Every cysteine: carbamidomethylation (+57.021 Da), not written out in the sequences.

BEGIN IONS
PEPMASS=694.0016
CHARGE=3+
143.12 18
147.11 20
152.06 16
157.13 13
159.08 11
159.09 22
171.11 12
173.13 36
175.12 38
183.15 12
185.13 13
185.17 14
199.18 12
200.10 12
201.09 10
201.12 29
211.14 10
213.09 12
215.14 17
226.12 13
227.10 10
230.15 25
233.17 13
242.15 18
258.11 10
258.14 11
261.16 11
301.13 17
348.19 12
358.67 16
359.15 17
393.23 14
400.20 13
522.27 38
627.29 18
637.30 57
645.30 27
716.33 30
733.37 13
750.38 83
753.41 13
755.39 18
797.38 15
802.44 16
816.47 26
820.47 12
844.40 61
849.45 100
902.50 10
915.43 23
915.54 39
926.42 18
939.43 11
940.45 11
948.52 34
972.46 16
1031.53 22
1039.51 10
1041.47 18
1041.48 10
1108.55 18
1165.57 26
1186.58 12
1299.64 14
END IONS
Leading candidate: YHVSSAAQAGCVVLDEAFR
Chance of being right: 99%
PTMs: only the fixed ones
Elemental formula: C90H138N26O29S
Precursor error: -0.7 ppm
Matched intensity: 50%
Bond coverage: 15 of 18
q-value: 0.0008
From protein: Beta-hexosaminidase subunit alpha (Hexa, P29416)
Location: 48-66
Order taken from the database: Y1-H2, S5-A6, A17-F18
Fragment matches:
175.12: y1
393.23: y3
522.27: y4
637.30: y5
750.38: y6
849.45: y7
948.52: y8
1108.55: y9
1165.57: y10
797.38: y15^2
301.13: b2
400.20: b3
645.30: b6
716.33: b7
358.67: b7^2
844.40: b8
915.43: b9
972.46: b10
627.29: b6-H2O
159.08: SA internal
200.10: AQ internal
201.09: EA internal

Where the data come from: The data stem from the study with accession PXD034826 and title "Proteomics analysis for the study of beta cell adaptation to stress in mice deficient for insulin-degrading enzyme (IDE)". Material from Mus musculus was analysed. Conditions of this sample: strain: NOD; material: pancreatic islets. Proteolysis was carried out with trypsin. Measured on timsTOF. The software merged each recognised isotope cluster into one peak at charge 1.